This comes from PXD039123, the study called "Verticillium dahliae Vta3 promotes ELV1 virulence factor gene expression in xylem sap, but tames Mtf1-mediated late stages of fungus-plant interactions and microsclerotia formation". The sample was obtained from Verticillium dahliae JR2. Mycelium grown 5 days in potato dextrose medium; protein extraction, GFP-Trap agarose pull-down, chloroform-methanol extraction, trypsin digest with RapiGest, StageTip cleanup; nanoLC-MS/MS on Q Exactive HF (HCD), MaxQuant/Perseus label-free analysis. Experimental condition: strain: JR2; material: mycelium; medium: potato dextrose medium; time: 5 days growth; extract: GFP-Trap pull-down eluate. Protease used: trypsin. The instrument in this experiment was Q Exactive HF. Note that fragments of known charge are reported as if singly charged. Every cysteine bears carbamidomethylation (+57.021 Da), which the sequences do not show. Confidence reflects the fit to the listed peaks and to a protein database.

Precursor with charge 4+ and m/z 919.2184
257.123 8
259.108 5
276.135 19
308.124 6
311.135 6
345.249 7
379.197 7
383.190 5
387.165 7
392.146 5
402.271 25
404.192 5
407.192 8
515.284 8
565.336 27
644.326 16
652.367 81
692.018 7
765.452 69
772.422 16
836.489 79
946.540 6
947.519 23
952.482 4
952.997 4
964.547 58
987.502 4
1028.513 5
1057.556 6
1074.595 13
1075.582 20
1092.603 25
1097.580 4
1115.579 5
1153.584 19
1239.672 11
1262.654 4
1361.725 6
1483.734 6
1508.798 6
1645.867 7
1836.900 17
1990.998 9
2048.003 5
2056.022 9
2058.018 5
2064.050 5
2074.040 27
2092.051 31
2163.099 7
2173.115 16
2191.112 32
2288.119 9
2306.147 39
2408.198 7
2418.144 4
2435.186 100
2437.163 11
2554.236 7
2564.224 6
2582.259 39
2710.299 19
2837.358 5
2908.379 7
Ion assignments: 345.249: y3; 402.271: y4; 565.336: y5; 652.367: y6; 765.452: y7; 836.489: y8; 964.547: y9; 1092.603: y10; 1239.672: y11; 1483.734: y13; 515.284: b5; 644.326: b6; 772.422: b7; 1508.798: b13; 1645.867: b14; 952.482: b18++; 1990.998: b19; 2092.051: b20; 2191.112: b21; 2306.147: b22; 1153.584: b22++; 2435.186: b23; 2582.259: b24; 2710.299: b25; 946.540: y9-H2O; 947.519: y9-NH3; 1074.595: y10-H2O; 1075.582: y10-NH3; 987.502: b19-NH3++; 2074.040: b20-H2O; 2173.115: b21-H2O; 2288.119: b22-H2O; 2418.144: b23-NH3; 2564.224: b24-H2O; 2064.050: a20; 257.123: int QQ; 276.135: int FQ; 308.124: int SYG; 392.146: int DEF; 404.192: int FQQ; 407.192: int SYGV
Proposed peptide: LGSKEEKPVFFVFHGGSGSTVDEFQQAISYGVVK - confident, 99%
Theoretical neutral mass: 3672.8464 Da; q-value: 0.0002; From protein: Fructose-bisphosphate aldolase (BJF96_g46, A0A2J8D910); Position in protein: 255-288; Taxon: Verticillium dahliae; Observed mass: 3672.844 Da